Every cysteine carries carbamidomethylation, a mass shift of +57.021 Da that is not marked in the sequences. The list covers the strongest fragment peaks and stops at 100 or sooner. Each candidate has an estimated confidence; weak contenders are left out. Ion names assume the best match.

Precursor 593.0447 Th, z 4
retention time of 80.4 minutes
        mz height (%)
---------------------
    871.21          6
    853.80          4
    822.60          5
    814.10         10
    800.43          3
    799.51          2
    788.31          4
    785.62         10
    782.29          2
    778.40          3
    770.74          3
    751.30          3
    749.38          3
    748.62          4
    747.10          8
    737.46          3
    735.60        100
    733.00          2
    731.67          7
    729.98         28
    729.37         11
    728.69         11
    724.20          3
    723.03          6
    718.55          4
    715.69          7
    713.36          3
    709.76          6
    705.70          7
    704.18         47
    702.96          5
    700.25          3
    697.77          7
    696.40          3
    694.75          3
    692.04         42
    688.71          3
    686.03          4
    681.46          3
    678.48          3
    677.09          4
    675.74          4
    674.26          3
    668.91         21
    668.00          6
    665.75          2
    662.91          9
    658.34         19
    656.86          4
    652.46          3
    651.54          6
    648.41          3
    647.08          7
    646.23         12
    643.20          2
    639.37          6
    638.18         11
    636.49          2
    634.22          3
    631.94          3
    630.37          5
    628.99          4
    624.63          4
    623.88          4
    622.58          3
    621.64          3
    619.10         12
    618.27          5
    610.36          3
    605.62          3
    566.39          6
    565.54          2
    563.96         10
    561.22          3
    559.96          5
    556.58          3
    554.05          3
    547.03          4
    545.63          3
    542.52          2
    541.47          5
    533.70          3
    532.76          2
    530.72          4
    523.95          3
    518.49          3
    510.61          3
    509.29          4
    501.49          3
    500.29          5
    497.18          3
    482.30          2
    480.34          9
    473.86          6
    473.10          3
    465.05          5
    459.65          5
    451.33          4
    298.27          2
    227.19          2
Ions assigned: y11^2 at 619.10; y13^2 +AV at 704.18; y14^2 +Y at 785.62; y15^2 +G at 814.10; b4 at 500.29; b20^3 at 735.60
Proposed sequence: DRNNENGYAVSVGRIRSDSIF
Match probability: 99%
Modified residues: none; Monoisotopic mass: 2368.1520 Da; Explained intensity: 27%; Bond coverage: 6 of 20; Protein: Aspartate-semialdehyde dehydrogenase (hom2, P78780); Residues: 305-325; Organism: Schizosaccharomyces pombe

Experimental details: Sampled organism(s): Schizosaccharomyces pombe OY26. Cells lysed in RIPA with protease inhibitors, short in-gel run on 4-12% Bis-Tris gel, reduction/alkylation, in-gel digestion (AspN or GluC, 16 h), C18 StageTip desalting; nanoLC C18 110 min gradient, Orbitrap Elite, top-20 CID in ion trap. Sample details: strain: oy26; material: whole cell lysate; extract: in-gel digest with AspN. The proteins underwent Asp-N digestion. Acquisition details: instrument LTQ Orbitrap Elite, fragmentation CID. Low-resolution MS/MS; allow 0.5 m/z on fragment masses.